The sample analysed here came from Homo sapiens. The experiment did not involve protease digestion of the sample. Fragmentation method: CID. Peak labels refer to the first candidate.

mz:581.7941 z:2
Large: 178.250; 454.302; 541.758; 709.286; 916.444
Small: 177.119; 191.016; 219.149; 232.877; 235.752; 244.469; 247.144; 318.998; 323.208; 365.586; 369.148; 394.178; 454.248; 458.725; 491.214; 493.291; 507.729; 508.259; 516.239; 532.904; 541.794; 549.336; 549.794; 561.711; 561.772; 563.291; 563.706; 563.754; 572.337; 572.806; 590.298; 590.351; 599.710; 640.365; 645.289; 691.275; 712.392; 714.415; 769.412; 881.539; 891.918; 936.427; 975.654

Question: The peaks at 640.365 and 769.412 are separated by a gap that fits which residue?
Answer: Observed difference: 129.047. Matching residue: glutamate (E). Residue mass: 129.043.

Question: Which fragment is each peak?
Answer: a2 (219.149), b2 (247.144), internal PPK (323.208), b3 (394.178), y4 (454.302), y8^2+ (458.725), b9-NH3^2+ (507.729), y9^2+ (508.259), precursor-CH4SO^2+ (549.794), y6 (640.365), b6-CH4SO (645.289), b6-H2O (691.275), b6 (709.286), y7 (769.412), y8 (916.444)

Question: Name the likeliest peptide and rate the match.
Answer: FVM(+15.99)EGEPPKL
Confidence in the match: 99%

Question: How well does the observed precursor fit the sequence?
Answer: The error is -0.3 ppm, given a calculated m/z of 581.7943.

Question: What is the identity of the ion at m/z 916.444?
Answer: The signal at m/z 916.444 corresponds to y8, namely the last 8 residues (MEGEPPKL), charge 1+.

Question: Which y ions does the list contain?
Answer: y4, y6, y7, y8 and y9.

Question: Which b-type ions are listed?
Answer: b2, b3 and b6.